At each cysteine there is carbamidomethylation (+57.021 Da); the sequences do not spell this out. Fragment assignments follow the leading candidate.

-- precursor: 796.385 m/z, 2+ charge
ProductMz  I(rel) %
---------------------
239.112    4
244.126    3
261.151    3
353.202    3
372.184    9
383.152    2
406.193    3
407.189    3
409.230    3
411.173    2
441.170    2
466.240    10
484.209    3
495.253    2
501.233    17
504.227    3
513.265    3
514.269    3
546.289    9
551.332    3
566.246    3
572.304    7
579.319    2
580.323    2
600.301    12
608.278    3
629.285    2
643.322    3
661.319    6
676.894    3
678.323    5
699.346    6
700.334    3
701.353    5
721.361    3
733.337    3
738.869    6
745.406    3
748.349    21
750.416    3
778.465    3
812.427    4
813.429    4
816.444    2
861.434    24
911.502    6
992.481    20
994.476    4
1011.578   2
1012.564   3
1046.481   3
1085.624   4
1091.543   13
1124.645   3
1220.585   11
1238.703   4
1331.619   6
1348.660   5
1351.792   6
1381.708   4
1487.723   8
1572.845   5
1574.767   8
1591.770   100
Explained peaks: y4 (546.289), y5 (661.319), y6 (748.349), y7 (861.434), y8 (992.481), y9 (1091.543), y10 (1220.585), y11 (1348.660), y12++ (738.869), b2 (244.126), b3 (372.184), b4 (501.233), b5 (600.301), b8++ (466.240), b9 (1046.481), y11-NH3 (1331.619), b4-NH3 (484.209), b12-H2O++ (700.334), a5 (572.304), parent (1591.770)
Ranking:
1. N[Deamidated]KQEVMISDLEER 98%
Elemental formula: C65H110N18O26S
Intensity explained: 65%
Bonds covered: 9 of 12
Organism: Homo sapiens
Observed mass: 1590.755 Da
Residues whose order the peaks leave open: L10-R13

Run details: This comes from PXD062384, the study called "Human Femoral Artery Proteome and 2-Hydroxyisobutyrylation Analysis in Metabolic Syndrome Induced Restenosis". Source organism: Homo sapiens. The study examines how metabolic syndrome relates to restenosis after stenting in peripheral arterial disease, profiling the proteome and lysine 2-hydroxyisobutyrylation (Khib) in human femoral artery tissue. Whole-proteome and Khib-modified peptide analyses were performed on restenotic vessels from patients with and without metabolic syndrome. The enzyme used for digestion was trypsin. Which instrument? timsTOF Pro. Fragments with a clear isotope pattern were recalculated as singly charged ions.